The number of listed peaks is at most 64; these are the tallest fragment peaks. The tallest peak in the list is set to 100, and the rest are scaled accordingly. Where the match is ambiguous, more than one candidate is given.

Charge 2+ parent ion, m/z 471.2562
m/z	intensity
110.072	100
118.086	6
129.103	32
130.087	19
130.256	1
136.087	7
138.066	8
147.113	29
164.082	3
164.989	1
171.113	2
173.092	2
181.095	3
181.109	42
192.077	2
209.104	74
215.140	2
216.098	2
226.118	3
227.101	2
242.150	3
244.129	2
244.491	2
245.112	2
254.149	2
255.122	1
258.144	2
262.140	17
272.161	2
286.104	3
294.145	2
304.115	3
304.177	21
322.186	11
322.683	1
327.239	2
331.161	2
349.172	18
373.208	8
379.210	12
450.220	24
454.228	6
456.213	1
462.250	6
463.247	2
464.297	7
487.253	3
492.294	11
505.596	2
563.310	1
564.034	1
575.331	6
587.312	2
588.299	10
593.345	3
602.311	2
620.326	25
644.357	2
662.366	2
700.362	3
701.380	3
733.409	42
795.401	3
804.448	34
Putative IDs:
* HAIGITSDK	0.99
Formula: C40H68N12O14
Monoisotopic mass: 940.4978 Da
Matched intensity: 86%
Bonds covered: 8 of 8
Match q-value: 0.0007
Measured neutral mass: 940.498 Da
Residues whose order the peaks leave open: none
Identified fragments:
110.072	100	imm. H
118.086	6	?
129.103	32	y1-H2O
130.087	19	y1-NH3
130.256	1	?
136.087	7	?
138.066	8	?
147.113	29	y1
164.082	3	?
164.989	1	?
171.113	2	internal IG
173.092	2	?
181.095	3	?
181.109	42	a2
192.077	2	?
209.104	74	b2
215.140	2	internal IT
216.098	2	?
226.118	3	?
227.101	2	?
242.150	3	internal AIG
244.129	2	y2-H2O
244.491	2	?
245.112	2	y2-NH3
254.149	2	internal GIT-H2O
255.122	1	?
258.144	2	?
262.140	17	y2
272.161	2	internal GIT
286.104	3	internal TSD-H2O
294.145	2	?
304.115	3	internal TSD
304.177	21	b3-H2O
322.186	11	b3
322.683	1	?
327.239	2	?
331.161	2	y3-H2O
349.172	18	y3
373.208	8	?
379.210	12	b4
450.220	24	y4
454.228	6	?
456.213	1	?
462.250	6	p-H2O++
463.247	2	?
464.297	7	a5
487.253	3	?
492.294	11	b5
505.596	2	?
563.310	1	y5
564.034	1	?
575.331	6	b6-H2O
587.312	2	?
588.299	10	?
593.345	3	b6
602.311	2	y6-H2O
620.326	25	y6
644.357	2	?
662.366	2	b7-H2O
700.362	3	?
701.380	3	?
733.409	42	y7
795.401	3	b8
804.448	34	y8

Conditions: Organism of origin: Clostridioides difficile 630. Recorded for this sample: strain: 630Δerm; genotype: wild type; material: cells; medium: brain heart infusion; treatment: none (control, before nisin); time: 0 min; extract: membrane fraction; method: Q Exactive, top10 DDA. Proteolytic enzyme: trypsin. MS/MS fragmentation: HCD.